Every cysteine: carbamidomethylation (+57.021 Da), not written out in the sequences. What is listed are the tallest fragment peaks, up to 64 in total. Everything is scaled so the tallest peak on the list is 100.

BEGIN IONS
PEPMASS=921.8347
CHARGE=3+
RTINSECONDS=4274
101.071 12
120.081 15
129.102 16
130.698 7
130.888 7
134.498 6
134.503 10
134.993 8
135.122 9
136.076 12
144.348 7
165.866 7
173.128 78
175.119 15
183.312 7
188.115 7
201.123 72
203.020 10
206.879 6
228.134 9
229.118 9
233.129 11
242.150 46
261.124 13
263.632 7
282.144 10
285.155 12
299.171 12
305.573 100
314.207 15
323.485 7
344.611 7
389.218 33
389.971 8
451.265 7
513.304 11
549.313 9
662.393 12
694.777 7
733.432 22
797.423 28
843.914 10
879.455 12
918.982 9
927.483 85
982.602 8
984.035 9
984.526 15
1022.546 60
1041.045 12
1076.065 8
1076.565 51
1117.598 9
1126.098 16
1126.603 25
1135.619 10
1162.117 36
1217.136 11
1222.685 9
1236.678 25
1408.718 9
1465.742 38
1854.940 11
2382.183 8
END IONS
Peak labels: 175.119 -> y1, 549.313 -> y4, 662.393 -> y5, 733.432 -> y6, 1022.546 -> y9, 1135.619 -> y10, 1236.678 -> y11, 1408.718 -> y13, 1465.742 -> y14, 797.423 -> y15²⁺, 927.483 -> y17²⁺, 984.035 -> y18²⁺, 1041.045 -> y19²⁺, 1076.565 -> y20²⁺, 1126.098 -> y21²⁺, 201.123 -> b2, 314.207 -> b3, 513.304 -> b5, 1217.136 -> y23-NH3²⁺, 173.128 -> a2, 228.134 -> int(NL), 233.129 -> int(PY-CO), 242.150 -> int(LQ), 261.124 -> int(PY), 285.155 -> int(VAN), 299.171 -> int(QAV), 389.218 -> int(PYK), 101.071 -> Imm-Q, 120.081 -> Imm-F, 136.076 -> Imm-Y, 1126.603 -> y21²⁺ isotope
Top hit: SLLQAVANLPYKGGN(deam)TLTGMALNFIR, confident, 98%
Modifications: deamidation on N15
Calculated monoisotopic mass: 2762.4789 Da
Precursor mass error: +1.2 ppm
Bonds covered: 17 of 25
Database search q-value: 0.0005
Protein: Collagen alpha-1(XII) chain (Col12a1, Q60847)
Protein positions: 1261-1286
Neutral mass: 2762.482 Da
Residues the ladder does not order: S1-L2, Q4-A5, P10-Y11, G14-N15, T18-M20, N23-I25

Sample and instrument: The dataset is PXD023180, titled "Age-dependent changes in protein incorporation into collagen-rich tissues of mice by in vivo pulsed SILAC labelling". The biological material was derived from Mus musculus. Sample details: treatment: pulsed SILAC heavy lysine diet. Digestion protease: trypsin. Fragment ions were generated by HCD.